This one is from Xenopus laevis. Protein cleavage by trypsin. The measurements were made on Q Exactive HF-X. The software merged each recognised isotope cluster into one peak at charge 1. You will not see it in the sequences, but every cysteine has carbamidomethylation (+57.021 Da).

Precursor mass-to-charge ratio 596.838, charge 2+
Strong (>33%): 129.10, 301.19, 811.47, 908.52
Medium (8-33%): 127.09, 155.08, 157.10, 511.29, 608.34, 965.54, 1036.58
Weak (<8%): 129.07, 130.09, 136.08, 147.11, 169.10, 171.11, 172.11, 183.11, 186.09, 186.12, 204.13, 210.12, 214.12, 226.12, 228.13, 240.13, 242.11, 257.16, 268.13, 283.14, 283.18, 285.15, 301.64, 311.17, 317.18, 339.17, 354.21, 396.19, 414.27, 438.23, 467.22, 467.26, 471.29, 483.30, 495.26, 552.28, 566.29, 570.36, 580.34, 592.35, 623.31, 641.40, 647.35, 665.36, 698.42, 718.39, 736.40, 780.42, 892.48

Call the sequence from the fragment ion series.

Precursor m/z 596.838 at 2+ works out to 1191.661 Da neutral mass.

Series: y; read from: C-terminus; start: water plus a proton (19.018):
y1 147.11: +128.09 = K
y2 204.13: +57.02 = G
y3 301.19: +97.06 = P
y4 414.27: +113.08 = L/I
y5 471.29: +57.02 = G
y6 570.36: +99.07 = V
y7 641.40: +71.04 = A
y8 698.42: +57.02 = G
y9 811.47: +113.05 = P(+15.99)
y10 908.52: +97.05 = P
y11 965.54: +57.02 = G
y12 1036.58: +71.04 = A
Remainder from the last y ion to MH+: 156.09 = maybe R, or G + V; order not shown

b series read N-terminus first; origin at a proton (1.007):
b? 157.10: +156.09 = maybe R, or G + V; order not shown
b? 228.13: +71.03 = A
b? 285.15: +57.02 = G
b? 495.26: +210.11 = a stretch of undetermined residues
b? 552.28: +57.02 = G
b? 623.31: +71.03 = A
b? 892.48: +269.17 = maybe L/I + R; order not shown
The whole peptide (MH+ - H2O) lies 282.18 above the last b ion, matching a stretch of undetermined residues

Together the steps give [156.09 Da]AGPP[+15.9949]GAVGLPGK, with each open stretch written as its mass. L = Leu or Ile.

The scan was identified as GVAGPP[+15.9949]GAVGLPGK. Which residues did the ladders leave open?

156.09 = GV (calculated 156.090)
Its calculated mass is 1191.661 Da, and the precursor gives 1191.661.

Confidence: very likely
Explained peaks: int. GP-CO 127.09, int. AG 129.07, a(2)+ 129.10, y(1)-NH3+ 130.09, y(1)+ 147.11, int. GP 155.08, b(2)+ 157.10, int. VA 171.11, y(2)-H2O+ 186.12, y(2)+ 204.13, b(3)-H2O+ 210.12, int. AGP 226.12, b(3)+ 228.13, int. P[+15.9949]GA 242.11, a(4)+ 257.16, int. GPP[+15.9949] 268.13, y(3)-H2O+ 283.18, b(4)+ 285.15, y(3)+ 301.19, int. AGPP[+15.9949] 339.17, y(4)+ 414.27, int. PP[+15.9949]GAV 438.23, a(6)+ 467.26, y(5)+ 471.29, b(6)+ 495.26, int. P[+15.9949]GAVGL 511.29, b(7)+ 552.28, y(6)+ 570.36, b(8)+ 623.31, y(7)+ 641.40, y(8)+ 698.42, y(9)+ 811.47, b(11)+ 892.48, y(10)+ 908.52, y(11)+ 965.54, y(12)+ 1036.58